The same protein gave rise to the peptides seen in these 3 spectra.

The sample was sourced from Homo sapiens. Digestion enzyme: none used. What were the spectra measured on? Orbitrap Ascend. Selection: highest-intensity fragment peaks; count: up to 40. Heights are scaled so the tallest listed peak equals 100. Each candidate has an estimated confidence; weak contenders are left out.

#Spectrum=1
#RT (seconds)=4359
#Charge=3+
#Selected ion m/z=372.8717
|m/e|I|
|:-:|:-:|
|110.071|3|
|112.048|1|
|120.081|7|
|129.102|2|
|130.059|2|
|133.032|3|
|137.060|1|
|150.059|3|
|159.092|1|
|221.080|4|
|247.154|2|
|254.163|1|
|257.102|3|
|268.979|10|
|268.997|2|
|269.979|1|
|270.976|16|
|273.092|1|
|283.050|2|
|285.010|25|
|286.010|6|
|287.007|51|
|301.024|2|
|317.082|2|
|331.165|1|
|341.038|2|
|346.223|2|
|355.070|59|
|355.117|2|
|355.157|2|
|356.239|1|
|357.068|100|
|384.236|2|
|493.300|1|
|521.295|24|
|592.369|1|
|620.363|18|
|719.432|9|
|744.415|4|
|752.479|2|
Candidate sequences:
  RNLHVVFTM - high, 99%
Peak annotations: 150.06 is y1 | 384.24 is b3 | 521.30 is b4 | 620.36 is b5 | 719.43 is b6 | 356.24 is a3 | 493.30 is a4 | 592.37 is a5 | 110.07 is Imm-H | 120.08 is Imm-F

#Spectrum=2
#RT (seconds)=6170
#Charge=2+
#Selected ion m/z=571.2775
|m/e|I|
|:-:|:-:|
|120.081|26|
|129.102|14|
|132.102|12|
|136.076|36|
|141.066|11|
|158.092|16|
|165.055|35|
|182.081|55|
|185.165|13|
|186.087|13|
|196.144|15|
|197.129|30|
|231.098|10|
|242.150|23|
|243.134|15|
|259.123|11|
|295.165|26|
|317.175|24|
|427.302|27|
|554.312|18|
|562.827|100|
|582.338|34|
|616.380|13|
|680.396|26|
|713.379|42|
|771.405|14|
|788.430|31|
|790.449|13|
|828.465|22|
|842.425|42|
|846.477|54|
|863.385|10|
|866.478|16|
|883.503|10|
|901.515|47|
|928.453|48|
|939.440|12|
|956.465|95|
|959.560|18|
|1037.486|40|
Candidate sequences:
  NANEMFRIF - high, 99%
Peak annotations: 582.34 is y4 | 713.38 is y5 | 842.43 is y6 | 956.47 is y7 | 186.09 is b2 | 863.39 is b7 | 939.44 is y7-NH3 | 158.09 is a2 | 120.08 is Imm-F

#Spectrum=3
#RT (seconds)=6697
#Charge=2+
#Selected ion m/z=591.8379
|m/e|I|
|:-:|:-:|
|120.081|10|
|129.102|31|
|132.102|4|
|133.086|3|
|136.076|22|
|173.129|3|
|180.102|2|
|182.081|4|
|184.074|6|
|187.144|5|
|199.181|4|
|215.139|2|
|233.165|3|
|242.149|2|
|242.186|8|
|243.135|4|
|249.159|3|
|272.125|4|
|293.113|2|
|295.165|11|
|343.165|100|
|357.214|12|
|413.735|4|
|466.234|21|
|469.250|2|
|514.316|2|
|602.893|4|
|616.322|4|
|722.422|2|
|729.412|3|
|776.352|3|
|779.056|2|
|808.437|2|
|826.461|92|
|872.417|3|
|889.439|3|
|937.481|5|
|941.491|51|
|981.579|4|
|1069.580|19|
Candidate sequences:
  IKDPLFRFF - high, 99%
Peak annotations: 469.25 is y3 | 616.32 is y4 | 729.41 is y5 | 826.46 is y6 | 413.74 is y6^2 | 941.49 is y7 | 1069.58 is y8 | 242.19 is b2 | 357.21 is b3 | 514.32 is int(PLFR) | 120.08 is Imm-F

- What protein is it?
  Cytoplasmic dynein 1 heavy chain 1 (DYNC1H1, Q14204).